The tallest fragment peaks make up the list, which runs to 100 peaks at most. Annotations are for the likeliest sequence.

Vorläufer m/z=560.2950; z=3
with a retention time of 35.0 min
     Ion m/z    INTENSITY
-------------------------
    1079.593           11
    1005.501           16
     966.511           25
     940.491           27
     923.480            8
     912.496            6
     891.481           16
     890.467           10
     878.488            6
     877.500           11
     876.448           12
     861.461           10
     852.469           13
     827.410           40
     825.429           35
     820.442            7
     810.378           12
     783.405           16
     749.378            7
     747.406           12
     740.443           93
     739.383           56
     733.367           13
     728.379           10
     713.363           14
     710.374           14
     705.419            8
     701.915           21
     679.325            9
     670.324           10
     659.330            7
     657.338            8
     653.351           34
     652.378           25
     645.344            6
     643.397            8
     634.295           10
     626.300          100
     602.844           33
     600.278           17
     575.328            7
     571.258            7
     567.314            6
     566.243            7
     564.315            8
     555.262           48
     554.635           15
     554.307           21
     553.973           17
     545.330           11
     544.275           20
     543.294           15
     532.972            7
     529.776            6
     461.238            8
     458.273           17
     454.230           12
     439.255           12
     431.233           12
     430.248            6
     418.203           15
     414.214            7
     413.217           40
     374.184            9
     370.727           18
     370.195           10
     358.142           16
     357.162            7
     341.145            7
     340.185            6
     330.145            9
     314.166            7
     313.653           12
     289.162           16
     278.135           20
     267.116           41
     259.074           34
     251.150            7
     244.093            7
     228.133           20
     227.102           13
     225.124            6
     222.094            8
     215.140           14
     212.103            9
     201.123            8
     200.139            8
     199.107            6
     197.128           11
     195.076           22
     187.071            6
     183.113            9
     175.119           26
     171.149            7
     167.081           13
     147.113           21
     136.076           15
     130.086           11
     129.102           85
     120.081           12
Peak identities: [(175.119, "y1+"), (278.135, "y4++"), (289.162, "y2+"), (313.653, "y5++"), (340.185, "PEI internal"), (341.145, "NPE internal"), (357.162, "b3-NH3+"), (370.195, "y6++"), (374.184, "b3+"), (418.203, "y3+"), (454.230, "NPEI internal"), (555.262, "y4+"), (567.314, "PEINI internal"), (600.278, "b5+"), (626.300, "y5+"), (653.351, "y11++"), (710.374, "y12++"), (713.363, "b6+"), (739.383, "y6+"), (810.378, "b7-NH3+"), (827.410, "b7+"), (852.469, "y7+"), (912.496, "a8+"), (940.491, "b8+"), (966.511, "y8+"), (1079.593, "y9+")]
Candidates:
  KMNPEINIIAHENR, probability 99%
Mods: none
Chemical formula: C71H119N23O22S
Calculated mass: 1677.8621 Da
Intensity explained: 34%
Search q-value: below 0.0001
Source protein: E1 ubiquitin-activating enzyme (A0A7M7T829)
Organism: Nasonia vitripennis
Neutral mass: 1677.863 Da
Residues whose order the peaks leave open: K1-M2, P4-E5

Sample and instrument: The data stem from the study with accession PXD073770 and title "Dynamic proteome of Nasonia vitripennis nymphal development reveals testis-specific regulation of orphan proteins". Sample organism: Nasonia vitripennis. Protease used: trypsin. The mass spectrometer used for acquisition was Q Exactive HF.